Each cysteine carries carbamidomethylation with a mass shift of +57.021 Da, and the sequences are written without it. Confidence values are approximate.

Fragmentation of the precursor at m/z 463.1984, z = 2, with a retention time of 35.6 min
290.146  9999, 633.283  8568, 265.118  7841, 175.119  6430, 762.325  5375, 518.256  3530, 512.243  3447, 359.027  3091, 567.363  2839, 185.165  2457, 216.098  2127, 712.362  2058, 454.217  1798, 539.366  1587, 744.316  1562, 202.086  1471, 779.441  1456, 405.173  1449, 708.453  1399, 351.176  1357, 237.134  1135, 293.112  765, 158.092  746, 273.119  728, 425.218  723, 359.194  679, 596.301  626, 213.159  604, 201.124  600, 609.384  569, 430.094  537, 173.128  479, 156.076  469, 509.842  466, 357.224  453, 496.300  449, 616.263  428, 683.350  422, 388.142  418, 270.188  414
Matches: {"YEDLDDR": "99%"}
PTMs: none | Calculated monoisotopic mass: 924.3825 Da | Error: -0.3 ppm | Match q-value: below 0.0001 | Organism: Pseudomonas aeruginosa | Measured neutral mass: 924.382 Da
Ion assignments:
290.146  9999 <y2>, 633.283  8568 <y5>, 265.118  7841 <a2>, 175.119  6430 <y1>, 762.325  5375 <y6>, 518.256  3530 <y4>, 512.243  3447 <none>, 359.027  3091 <none>, 567.363  2839 <none>, 185.165  2457 <none>, 216.098  2127 <none>, 712.362  2058 <none>, 454.217  1798 <none>, 539.366  1587 <none>, 744.316  1562 <y6-H2O>, 202.086  1471 <none>, 779.441  1456 <none>, 405.173  1449 <y3>, 708.453  1399 <none>, 351.176  1357 <none>, 237.134  1135 <none>, 293.112  765 <b2>, 158.092  746 <y1-NH3>, 273.119  728 <y2-NH3>, 425.218  723 <none>, 359.194  679 <none>, 596.301  626 <none>, 213.159  604 <none>, 201.124  600 <none>, 609.384  569 <none>, 430.094  537 <none>, 173.128  479 <none>, 156.076  469 <none>, 509.842  466 <none>, 357.224  453 <none>, 496.300  449 <none>, 616.263  428 <none>, 683.350  422 <none>, 388.142  418 <y3-NH3>, 270.188  414 <none>
Likely interfering peptide: SLRPLPDK [z=2] - b2 at 201.124, b3 at 357.224, y3 at 359.194, b5 at 567.363, b7 at 779.441

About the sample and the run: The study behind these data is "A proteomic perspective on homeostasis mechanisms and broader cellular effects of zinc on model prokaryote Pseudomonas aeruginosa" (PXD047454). Organism(s): Pseudomonas aeruginosa PAO1. Experimental condition: material: cells; medium: M9 minimal medium; time: 16 h (mid-log phase). For digestion, trypsin was used. Mass spectrometer: Q Exactive.